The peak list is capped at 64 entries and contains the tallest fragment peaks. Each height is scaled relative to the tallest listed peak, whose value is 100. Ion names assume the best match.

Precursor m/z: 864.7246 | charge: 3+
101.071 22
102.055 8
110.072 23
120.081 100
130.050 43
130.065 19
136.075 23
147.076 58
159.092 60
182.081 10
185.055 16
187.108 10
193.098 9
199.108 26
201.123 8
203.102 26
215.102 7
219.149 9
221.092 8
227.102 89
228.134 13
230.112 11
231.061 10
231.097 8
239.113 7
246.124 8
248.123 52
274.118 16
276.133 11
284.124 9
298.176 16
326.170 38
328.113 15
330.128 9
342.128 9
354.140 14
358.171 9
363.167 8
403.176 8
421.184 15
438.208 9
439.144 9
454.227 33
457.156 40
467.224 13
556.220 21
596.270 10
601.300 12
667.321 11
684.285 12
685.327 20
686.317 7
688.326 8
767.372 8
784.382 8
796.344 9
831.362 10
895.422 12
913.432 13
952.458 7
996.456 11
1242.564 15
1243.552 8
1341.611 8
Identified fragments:
147.076 → y1
248.123 → y2
685.327 → y6
784.382 → y7
913.432 → y8
1242.564 → y11
1341.611 → y12
231.061 → b2
328.113 → b3
457.156 → b4
556.220 → b5
684.285 → b6
831.362 → b7
130.050 → y1-NH3
230.112 → y2-H2O
231.097 → y2-NH3
358.171 → y3-H2O
667.321 → y6-H2O
767.372 → y7-NH3
895.422 → y8-H2O
439.144 → b4-H2O
187.108 → internal-VD-CO
199.108 → internal-PE-CO
215.102 → internal-VD
227.102 → internal-PE
228.134 → internal-VQ
239.113 → internal-HT
246.124 → internal-SW-CO
274.118 → internal-SW
276.133 → internal-QF
326.170 → internal-PEV
330.128 → internal-VDD
342.128 → internal-DPE
363.167 → internal-QFS
403.176 → internal-FSW-H2O
421.184 → internal-FSW
438.208 → internal-HTAQ
454.227 → internal-PEVQ
467.224 → internal-EVHT
601.300 → internal-PEVQF
688.326 → internal-PEVQFS
101.071 → Imm-Q
102.055 → Imm-E
110.072 → Imm-H
120.081 → Imm-F
159.092 → Imm-W
Candidates, best first: {"DDPEVQFSWFVDDVEVHTAQTQ": 0.99}
Mods: none; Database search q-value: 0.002; Order not shown by the fragments: S8-F10, D12-V14, H17-Q20

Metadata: The sample derives from Drosophila melanogaster. For digestion, trypsin was used. Spectra were acquired by HCD fragmentation; the instrument was Q Exactive.